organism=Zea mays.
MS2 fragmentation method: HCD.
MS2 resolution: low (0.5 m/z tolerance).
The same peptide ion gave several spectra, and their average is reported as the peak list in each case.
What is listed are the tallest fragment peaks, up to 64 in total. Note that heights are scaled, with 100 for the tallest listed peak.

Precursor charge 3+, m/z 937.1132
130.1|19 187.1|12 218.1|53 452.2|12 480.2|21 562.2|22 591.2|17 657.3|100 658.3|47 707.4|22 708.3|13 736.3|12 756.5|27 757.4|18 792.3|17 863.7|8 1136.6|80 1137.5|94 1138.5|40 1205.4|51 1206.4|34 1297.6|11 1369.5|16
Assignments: y2 = 218.1 | y6 = 562.2 | y11 = 1205.4 | b5 = 657.3 | b10++ = 591.2 | b17+++ = 707.4 | y1-NH3 = 130.1 | b6-H2O = 736.3 | b5 isotope = 658.3 | y11 isotope = 1206.4
Leading candidate: SINWRPDKPSM(+15.99)LYWVETQDGGDAK [0.60]